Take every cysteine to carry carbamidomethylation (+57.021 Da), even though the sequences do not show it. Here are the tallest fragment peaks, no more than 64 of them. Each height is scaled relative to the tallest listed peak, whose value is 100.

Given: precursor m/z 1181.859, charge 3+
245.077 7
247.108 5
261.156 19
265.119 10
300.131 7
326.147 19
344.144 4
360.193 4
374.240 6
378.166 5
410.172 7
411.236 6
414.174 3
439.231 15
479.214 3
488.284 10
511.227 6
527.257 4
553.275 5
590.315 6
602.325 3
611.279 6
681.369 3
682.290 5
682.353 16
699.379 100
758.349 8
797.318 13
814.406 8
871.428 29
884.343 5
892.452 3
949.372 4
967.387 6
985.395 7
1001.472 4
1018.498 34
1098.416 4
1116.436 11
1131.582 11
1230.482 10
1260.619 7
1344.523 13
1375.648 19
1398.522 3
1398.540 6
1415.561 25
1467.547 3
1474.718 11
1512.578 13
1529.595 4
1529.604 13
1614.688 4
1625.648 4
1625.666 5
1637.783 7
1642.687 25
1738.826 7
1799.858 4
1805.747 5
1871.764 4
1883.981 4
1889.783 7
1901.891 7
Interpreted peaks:
261.156 y2
374.240 y3
488.284 y4
602.325 y5
699.379 y6
814.406 y7
871.428 y8
1018.498 y9
1131.582 y10
1260.619 y11
1375.648 y12
1474.718 y13
1637.783 y14
1738.826 y15
1901.891 y16
511.227 b5
682.290 b7
797.318 b8
884.343 b9
985.395 b10
1116.436 b11
1230.482 b12
1344.523 b13
1415.561 b14
1529.604 b15
1642.687 b16
1805.747 b17
682.353 y6-NH3
1001.472 y9-NH3
247.108 b5-H2O++
967.387 b10-H2O
1398.540 b14-NH3
1512.578 b15-NH3
1625.666 b16-NH3
1889.783 b18-NH3
1614.688 a16
245.077 int(DE)
265.119 int(YT)
300.131 int(NNA)
326.147 int(PNN)
344.144 int(VDE)
378.166 int(YVD)
414.174 int(NNAN)
439.231 int(PNNI)
479.214 int(TYVD)
553.275 int(PNNIN)
Peptide matches:
1. SQGTHGNDSTMNNANIYTYVDEIFGDPNNINK (99%)
Mods: none
Molecular formula: C149H223N43O56S
Calculated monoisotopic mass: 3542.5645 Da
Taxon: Plasmodium falciparum
Order not fixed by the main ion series: S1-H5, G6-N7, N31-K32

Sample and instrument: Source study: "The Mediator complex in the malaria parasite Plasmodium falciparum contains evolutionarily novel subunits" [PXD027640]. The sample originates from Plasmodium falciparum 3D7. The protein sample was treated with trypsin for digestion. These spectra were measured on Q Exactive.